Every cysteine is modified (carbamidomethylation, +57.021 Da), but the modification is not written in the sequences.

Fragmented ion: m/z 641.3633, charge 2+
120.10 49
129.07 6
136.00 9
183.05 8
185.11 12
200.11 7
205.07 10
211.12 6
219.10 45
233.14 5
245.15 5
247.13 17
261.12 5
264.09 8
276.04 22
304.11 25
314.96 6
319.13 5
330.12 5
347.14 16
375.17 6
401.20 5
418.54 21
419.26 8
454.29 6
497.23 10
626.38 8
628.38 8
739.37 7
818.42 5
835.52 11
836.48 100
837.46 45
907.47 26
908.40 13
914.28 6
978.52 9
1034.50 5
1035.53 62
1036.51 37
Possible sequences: {"VFGAAPLENVVR(+10.01)": 0.99}
Modifications: a heavy SILAC label on R12
Monoisotopic mass: 1280.7116 Da
Explained intensity: 82%
Cleavages seen: 8 of 11
Fragment ions: immonium F 120.10, y1 185.11, a2 219.10, b2 247.13, a3 276.04, b3 304.11, a4 347.14, b4 375.17, y7^2+ 418.54, y8^2+ 454.29, y4 497.23, y5 626.38, a7 628.38, y6 739.37, y7-H2O 818.42, y7 836.48, y7 isotope 837.46, y8 907.47, y8 isotope 908.40, y9 978.52, y10 1035.53, y10 isotope 1036.51

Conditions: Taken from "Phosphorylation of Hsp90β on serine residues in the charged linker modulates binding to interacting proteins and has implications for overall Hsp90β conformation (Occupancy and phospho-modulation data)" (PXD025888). This sample is of Homo sapiens origin. Data were collected on Orbitrap Fusion. Low-resolution MS/MS; allow 0.5 m/z on fragment masses.